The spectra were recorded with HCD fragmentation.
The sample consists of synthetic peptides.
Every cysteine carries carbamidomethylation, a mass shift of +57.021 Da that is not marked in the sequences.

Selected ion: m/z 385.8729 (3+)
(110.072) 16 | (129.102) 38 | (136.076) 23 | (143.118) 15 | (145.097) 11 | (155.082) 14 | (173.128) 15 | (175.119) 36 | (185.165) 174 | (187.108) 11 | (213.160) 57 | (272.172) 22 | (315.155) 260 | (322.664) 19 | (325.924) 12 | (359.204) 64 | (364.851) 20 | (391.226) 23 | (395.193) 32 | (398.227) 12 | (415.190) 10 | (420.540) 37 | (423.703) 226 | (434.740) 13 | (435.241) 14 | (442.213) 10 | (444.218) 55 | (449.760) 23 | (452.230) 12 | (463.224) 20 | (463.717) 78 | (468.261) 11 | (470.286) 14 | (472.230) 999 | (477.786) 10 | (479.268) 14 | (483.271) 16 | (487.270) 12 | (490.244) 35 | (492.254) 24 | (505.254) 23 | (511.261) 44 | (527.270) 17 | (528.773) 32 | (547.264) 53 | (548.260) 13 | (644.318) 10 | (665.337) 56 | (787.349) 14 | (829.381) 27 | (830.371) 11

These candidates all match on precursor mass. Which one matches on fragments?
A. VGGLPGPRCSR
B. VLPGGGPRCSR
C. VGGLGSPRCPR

B, which is VLPGGGPRCSR. Matched ions (b and y): 2 for A, 6 for B and 3 for C.

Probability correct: 99%
Ions assigned: 472.230 -> y9^2, 315.155 -> y9^3, 423.703 -> y8^2, 185.165 -> a2, 463.717 -> y9-NH3^2, 359.204 -> b8-NH3^2, 213.160 -> b2, 175.119 -> y1, 528.773 -> y10^2, 395.193 -> y7^2, 829.381 -> y8-NH3, 463.224 -> y9-H2O^2, 155.082 -> PG internal, 415.190 -> y8-NH3^2